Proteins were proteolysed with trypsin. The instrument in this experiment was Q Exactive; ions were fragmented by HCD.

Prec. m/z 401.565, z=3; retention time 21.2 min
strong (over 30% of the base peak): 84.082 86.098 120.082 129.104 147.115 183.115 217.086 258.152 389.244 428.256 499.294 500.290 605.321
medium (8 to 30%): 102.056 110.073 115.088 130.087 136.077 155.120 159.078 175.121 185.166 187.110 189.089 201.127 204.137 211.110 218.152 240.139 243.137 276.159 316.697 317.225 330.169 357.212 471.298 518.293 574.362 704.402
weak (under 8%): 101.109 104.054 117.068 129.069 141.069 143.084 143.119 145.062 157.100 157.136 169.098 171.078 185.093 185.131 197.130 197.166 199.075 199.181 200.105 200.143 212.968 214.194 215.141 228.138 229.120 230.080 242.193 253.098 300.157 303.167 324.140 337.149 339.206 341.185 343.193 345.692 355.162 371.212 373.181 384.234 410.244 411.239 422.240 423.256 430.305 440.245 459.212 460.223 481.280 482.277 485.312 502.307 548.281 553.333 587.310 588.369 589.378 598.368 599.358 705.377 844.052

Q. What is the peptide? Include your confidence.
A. LNSLGISEELK
Probability correct: 0.95
Close rivals: -

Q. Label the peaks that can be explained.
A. {"immonium K-NH3": 84.08, "immonium L/I": 86.10, "immonium K": 101.11, "immonium E": 102.06, "y1-H2O": 129.10, "y1-NH3": 130.09, "y1": 147.12, "a2": 200.14, "b2-NH3": 211.11, "b2": 228.14, "y5^2+": 303.17, "int ISE": 330.17, "y3": 389.24, "b4-H2O": 410.24, "b4": 428.26, "int ISEE": 459.21, "y4": 518.29, "y5-H2O": 587.31, "b6": 598.37, "y5": 605.32}